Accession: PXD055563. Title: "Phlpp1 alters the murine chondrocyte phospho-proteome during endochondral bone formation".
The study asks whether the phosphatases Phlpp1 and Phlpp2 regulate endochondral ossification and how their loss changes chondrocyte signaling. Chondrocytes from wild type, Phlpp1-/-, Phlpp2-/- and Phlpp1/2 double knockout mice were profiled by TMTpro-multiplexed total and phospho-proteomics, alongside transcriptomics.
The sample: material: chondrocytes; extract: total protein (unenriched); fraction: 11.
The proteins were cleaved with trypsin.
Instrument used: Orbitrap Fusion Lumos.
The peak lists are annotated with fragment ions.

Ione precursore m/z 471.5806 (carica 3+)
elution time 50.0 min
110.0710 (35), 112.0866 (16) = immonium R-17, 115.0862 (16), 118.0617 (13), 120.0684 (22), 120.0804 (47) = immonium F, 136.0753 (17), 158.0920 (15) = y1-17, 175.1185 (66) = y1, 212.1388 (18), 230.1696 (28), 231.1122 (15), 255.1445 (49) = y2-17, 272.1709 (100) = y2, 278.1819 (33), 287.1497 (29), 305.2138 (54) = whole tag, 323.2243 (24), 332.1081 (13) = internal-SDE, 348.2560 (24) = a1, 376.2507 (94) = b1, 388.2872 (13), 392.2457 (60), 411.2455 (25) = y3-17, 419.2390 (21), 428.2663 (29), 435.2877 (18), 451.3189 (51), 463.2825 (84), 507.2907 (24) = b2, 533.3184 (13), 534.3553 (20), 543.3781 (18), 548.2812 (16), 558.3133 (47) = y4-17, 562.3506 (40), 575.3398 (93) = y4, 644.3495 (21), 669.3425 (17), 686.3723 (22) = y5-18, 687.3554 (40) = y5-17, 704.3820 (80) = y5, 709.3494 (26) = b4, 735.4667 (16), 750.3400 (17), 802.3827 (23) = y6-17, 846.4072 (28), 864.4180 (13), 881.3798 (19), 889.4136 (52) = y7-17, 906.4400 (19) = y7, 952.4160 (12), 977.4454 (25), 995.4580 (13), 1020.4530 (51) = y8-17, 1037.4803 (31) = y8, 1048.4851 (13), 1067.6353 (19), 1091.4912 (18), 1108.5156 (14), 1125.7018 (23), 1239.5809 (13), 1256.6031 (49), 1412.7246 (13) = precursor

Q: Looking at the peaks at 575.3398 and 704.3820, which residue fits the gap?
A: Gap of 129.0422 observed, consistent with residue mass 129.0426 for glutamate (E).

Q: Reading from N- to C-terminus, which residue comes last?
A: R (arginine).

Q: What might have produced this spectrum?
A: [TMTpro]-AMSDEFRPR
Certainty: near certain
Runners-up: -

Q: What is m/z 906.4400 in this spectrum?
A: m/z 906.4400 is identified as y7, representing the last 7 residues (SDEFRPR), charge 1+.

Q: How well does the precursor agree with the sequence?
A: Calculation gives m/z 471.5807, hence an error of -0.2 ppm.